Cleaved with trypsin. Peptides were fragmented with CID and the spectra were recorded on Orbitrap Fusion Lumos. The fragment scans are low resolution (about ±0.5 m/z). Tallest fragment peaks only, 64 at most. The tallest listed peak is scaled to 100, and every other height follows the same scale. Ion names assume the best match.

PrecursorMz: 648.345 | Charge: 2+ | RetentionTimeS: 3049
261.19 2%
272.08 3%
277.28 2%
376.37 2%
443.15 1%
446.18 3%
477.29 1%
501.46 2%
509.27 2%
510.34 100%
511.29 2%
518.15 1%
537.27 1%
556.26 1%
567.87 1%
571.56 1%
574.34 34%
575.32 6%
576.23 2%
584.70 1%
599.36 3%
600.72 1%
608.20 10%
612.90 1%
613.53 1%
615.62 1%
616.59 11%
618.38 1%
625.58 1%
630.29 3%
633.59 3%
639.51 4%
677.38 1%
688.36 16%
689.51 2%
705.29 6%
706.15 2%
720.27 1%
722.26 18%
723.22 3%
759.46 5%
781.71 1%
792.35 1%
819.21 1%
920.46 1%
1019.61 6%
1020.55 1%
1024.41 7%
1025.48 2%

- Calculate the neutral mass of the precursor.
  1294.675 Da [(m/z − 1.00728) × 2].

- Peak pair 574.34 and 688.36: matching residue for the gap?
  For a gap of 114.02, the match is asparagine (N), with residue mass 114.04.

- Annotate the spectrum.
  {"277.28": "b2", "509.27": "a4", "510.34": "y7 2+", "574.34": "y3", "575.32": "y3 13C", "608.20": "b5", "639.51": "precursor-H2O 2+", "688.36": "y4", "689.51": "y4 13C", "705.29": "b6-NH3", "706.15": "b6-NH3 13C", "722.26": "b6", "723.22": "b6 13C", "759.46": "y5", "1019.61": "y7", "1020.55": "y7 13C"}

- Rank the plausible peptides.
  FEPYANPTK[TMT6plex], probability 99%

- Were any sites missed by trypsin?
  None were missed.

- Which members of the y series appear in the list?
  y3, y4, y5 and y7.

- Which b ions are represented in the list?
  b2, b5 and b6.